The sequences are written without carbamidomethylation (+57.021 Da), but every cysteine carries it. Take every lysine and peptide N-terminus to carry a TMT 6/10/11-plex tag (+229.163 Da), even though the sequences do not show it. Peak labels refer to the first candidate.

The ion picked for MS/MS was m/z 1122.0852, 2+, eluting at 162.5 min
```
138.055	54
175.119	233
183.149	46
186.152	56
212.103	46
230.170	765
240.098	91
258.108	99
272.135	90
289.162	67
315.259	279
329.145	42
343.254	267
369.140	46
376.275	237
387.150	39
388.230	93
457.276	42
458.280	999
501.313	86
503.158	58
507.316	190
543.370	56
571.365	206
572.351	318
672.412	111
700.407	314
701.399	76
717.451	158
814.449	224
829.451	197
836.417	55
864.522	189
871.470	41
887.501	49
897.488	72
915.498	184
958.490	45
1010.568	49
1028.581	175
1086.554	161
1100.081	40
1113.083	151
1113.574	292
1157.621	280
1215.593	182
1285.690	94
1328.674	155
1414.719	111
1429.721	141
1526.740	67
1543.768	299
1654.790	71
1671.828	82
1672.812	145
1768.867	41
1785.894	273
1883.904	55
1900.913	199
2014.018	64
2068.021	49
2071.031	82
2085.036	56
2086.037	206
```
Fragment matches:
175.119: y_1
289.162: y_2
388.230: y_3
501.313: y_4
572.351: y_5
701.399: y_6
829.451: y_7
958.490: y_8
1086.554: y_9
1215.593: y_10
1328.674: y_11
1429.721: y_12
1543.768: y_13
1672.812: y_14
1785.894: y_15
1900.913: y_16
343.254: b_1
458.280: b_2
571.365: b_3
700.407: b_4
814.449: b_5
915.498: b_6
1028.581: b_7
1157.621: b_8
1285.690: b_9
1414.719: b_10
1671.828: b_12
272.135: y_2-NH3
1526.740: y_13-NH3
1768.867: y_15-NH3
1883.904: y_16-NH3
897.488: b_6-H2O
1010.568: b_7-H2O
1654.790: b_12-NH3
315.259: a_1
543.370: a_3
672.412: a_4
887.501: a_6
1113.083: parent-H2O++
1113.574: parent-NH3++
240.098: int. EQ-H2O
258.108: int. EQ
329.145: int. QEA
369.140: int. EQE-H2O
387.150: int. EQE
230.170: tag ion
Sequence: IDLENTLEQEQEALVNR, probability 0.99
Mods: only the fixed ones | Theoretical neutral mass: 2242.1644 Da | Precursor mass error: -3.8 ppm | Backbone bonds with an ion: 16 of 16 | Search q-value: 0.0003 | From protein: Coiled-coil domain-containing protein 6 (CCDC6, Q16204) | Position in protein: 200-216 | Taxon: Homo sapiens

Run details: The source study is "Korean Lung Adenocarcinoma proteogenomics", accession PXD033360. Species: Homo sapiens. Conditions of this sample: material: lung tissue; clinical group: never-smoker lung adenocarcinoma without EGFR or ALK alteration; extract: tryptic peptides, high-pH reversed-phase fraction, global proteome; fraction: 10. Enzyme used for proteolysis: trypsin. Which instrument and fragmentation? Q Exactive and HCD.